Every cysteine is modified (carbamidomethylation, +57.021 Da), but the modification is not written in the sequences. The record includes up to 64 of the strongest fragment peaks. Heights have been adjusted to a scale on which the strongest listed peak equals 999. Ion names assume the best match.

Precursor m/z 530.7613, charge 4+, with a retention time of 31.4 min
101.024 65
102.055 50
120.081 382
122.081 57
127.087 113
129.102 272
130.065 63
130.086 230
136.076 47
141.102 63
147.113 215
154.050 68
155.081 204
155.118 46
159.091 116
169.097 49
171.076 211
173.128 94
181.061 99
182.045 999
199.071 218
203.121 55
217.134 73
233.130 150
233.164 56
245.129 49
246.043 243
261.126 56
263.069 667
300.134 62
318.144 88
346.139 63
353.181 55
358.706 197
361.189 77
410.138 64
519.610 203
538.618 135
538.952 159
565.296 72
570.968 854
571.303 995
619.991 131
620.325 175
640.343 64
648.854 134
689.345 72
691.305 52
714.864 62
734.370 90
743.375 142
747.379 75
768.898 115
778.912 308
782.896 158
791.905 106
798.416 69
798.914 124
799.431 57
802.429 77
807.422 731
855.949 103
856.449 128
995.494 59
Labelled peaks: 147.113 = y1 +K, 358.706 = y7(2+), 648.854 = y12(2+), 778.912 = y14(2+) +PY, 519.610 = y14(3+), 807.422 = y15(2+) +G, 538.618 = y15(3+), 855.949 = y16(2+) +P, 570.968 = y16(3+), 619.991 = y17(3+) +F, 263.069 = b2 +DM(ox), 410.138 = b3 +F, 129.102 = y1-H2O, 130.086 = y1-NH3, 640.343 = y12-NH3(2+), 798.416 = y15-H2O(2+), 798.914 = y15-NH3(2+), 199.071 = b2-CH4SO, 346.139 = b3-CH4SO, 127.087 = int. PG-CO, 155.081 = int. PG, 217.134 = int. FP-CO, 233.130 = int. PY-CO, 245.129 = int. FP, 261.126 = int. PY, 318.144 = int. GPY, 102.055 = Imm-E, 120.081 = Imm-F, 136.076 = Imm-Y, 538.952 = y15(3+)+i, 571.303 = y16(3+)+i, 620.325 = y17(3+)+i, 856.449 = y16(2+)+i
Sequence: DM(ox)FPGPYPRTPEERAAAAK
Certainty: high, 90%
Modifications: oxidation on M2
Molecular formula: C93H142N26O29S
Calculated monoisotopic mass: 2119.0157 Da
Precursor mass error: +0.2 ppm
Intensity explained: 67%
From protein: NADH dehydrogenase [ubiquinone] 1 beta subcomplex subunit 8, mitochondrial (NDUFB8, O95169)
Protein positions: 35-53
Protein's organism: Homo sapiens
Observed mass: 2119.016 Da
Residues the ladder does not order: D1-M2, P6-Y7, P8-E12, E13-A18

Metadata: Sample species: Homo sapiens. Conditions of this sample: method: Q Exactive, LC-MS/MS. Digestion: trypsin. Fragmentation: HCD.